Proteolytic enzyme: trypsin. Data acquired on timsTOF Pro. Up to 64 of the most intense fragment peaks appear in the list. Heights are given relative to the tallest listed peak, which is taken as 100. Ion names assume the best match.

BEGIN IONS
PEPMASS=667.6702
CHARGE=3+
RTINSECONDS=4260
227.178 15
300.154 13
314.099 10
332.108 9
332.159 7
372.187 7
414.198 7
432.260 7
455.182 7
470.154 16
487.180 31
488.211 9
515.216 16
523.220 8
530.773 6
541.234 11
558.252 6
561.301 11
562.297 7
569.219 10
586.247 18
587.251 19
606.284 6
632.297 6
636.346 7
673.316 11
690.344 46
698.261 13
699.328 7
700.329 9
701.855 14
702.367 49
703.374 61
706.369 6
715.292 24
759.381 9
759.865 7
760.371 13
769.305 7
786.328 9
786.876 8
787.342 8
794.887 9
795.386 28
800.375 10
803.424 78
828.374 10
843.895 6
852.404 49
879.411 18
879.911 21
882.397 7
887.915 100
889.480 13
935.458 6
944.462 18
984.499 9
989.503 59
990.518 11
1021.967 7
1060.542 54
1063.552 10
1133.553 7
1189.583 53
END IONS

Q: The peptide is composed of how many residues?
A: It has 17 residues.

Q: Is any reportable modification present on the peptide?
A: None.

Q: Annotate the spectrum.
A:
ion	m/z
y3	432.260
y4	561.301
y5	690.344
y6	803.424
y7	989.503
y8	1060.542
y8(2+)	530.773
y9	1189.583
y11(2+)	701.855
y13(2+)	794.887
y14(2+)	852.404
y15(2+)	887.915
y16(2+)	944.462
b2	227.178
y5-17	673.316
y14-17(2+)	843.895
y15-17(2+)	879.411
y16-18(2+)	935.458
b8-17	795.386
LAD internal	300.154
NVEA internal	414.198
y15-17(2+)+i	879.911

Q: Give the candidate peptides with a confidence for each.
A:
* LLADADNVEAWIEEKER - confident

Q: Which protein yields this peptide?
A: Spectrin beta chain (EDS130_LOCUS7633, A0A813WL55, Adineta ricciae), residues 884 to 900; it is shared, with other genes numbering 21.

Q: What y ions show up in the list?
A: y3, y4, y5, y6, y7, y8, y9, y11, y13, y14, y15 and y16.

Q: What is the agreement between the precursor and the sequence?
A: The expected m/z is 667.6690, making the error +1.8 ppm.